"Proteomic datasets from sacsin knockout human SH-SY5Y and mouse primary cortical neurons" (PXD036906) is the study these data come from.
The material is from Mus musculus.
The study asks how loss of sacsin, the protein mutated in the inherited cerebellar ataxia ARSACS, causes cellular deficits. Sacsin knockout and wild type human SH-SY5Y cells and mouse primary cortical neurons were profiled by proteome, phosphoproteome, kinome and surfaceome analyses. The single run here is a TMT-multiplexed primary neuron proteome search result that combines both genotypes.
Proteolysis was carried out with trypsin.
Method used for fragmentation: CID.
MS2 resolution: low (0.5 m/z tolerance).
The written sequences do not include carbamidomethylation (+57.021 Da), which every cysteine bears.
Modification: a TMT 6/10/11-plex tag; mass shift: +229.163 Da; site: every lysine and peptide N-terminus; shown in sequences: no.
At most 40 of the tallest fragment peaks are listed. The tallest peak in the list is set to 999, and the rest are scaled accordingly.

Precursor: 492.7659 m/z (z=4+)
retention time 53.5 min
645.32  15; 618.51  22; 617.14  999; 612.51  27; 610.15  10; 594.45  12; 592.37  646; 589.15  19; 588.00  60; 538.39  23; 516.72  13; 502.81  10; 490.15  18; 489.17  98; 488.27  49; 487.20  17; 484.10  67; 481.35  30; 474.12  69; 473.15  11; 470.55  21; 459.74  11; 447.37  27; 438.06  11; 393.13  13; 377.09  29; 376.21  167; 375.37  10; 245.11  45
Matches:
- SQFSLTNGMYPHK [confident, 98%]
Modified residues: only the fixed ones
Formula: C83[13C]8H140N20[15N]2O24S
Monoisotopic mass: 1967.0341 Da
Precursor mass error: +0.2 ppm
Share of listed intensity explained: 36%
Backbone bonds with an ion: 4 of 12
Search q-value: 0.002
Protein's organism: Mus musculus
Order not fixed by the main ion series: S1-F3, S4-T6, G8-H12
Identified fragments: 376.21 (y1+) | 377.09 (y1+ iso1) | 447.37 (b6++) | 481.35 (y6++) | 538.39 (y7++) | 592.37 (b3+)